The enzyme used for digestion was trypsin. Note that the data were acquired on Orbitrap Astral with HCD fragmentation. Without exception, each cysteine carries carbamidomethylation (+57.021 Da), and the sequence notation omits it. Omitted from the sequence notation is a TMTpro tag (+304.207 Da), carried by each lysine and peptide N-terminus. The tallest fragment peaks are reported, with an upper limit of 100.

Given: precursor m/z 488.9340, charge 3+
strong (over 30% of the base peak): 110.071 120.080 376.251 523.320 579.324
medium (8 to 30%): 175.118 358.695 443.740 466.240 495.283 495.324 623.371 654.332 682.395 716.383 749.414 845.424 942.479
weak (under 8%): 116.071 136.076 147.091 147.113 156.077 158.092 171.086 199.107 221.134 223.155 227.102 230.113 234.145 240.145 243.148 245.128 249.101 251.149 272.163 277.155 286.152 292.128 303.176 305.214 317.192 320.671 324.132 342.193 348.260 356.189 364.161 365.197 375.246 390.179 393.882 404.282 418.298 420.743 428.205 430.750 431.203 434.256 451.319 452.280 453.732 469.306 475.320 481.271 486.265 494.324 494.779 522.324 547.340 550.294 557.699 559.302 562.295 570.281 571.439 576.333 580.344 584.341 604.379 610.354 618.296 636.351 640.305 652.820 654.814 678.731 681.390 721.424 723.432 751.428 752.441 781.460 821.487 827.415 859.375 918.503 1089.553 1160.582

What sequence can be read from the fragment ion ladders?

The 3+ precursor at m/z 488.9340 corresponds to a neutral mass of 1463.780 Da.

For the y series, read from the C-terminus and start from water plus a proton (19.018):
y1 175.118: +156.100 = R
y2 303.176: +128.058 = Q
y3 466.240: +163.064 = Y
y4 579.324: +113.084 = L/I
y5 716.383: +137.059 = H
y6 845.424: +129.041 = E
y7 942.479: +97.055 = P
y8 1089.553: +147.074 = F
Whole peptide (MH+) minus the last y ion: 375.23 = A with the terminal +304.21

b-ion series, N-terminus onward, starting at 1.007 (a proton):
b1 376.251: +375.244 = A with the terminal +304.21
b2 523.320: +147.069 = F
b4 749.414: +226.094 = tentatively E + P, order unknown

The peptide comes out as AFPEHLYQR, calculated mass 1463.785 Da. Note that the steps do not separate L from I.

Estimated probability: 99%
Fragment ions:
110.071 imm(H)
120.080 imm(F)
136.076 imm(Y)
158.092 y1-17
175.118 y1
199.107 int PE-28
223.155 int HL-28
227.102 int PE
245.128 int FP
251.149 int HL
277.155 int LY
286.152 y2-17
292.128 int YQ
303.176 y2
305.214 whole tag
348.260 a1
358.695 y5^2+
364.161 int PEH
376.251 b1
443.740 b5^2+
466.240 y3
495.324 a2
523.320 b2
562.295 y4-17
579.324 y4
640.305 int PEHLY
716.383 y5
721.424 a4
749.414 b4
827.415 y6-18
845.424 y6
942.479 y7
1089.553 y8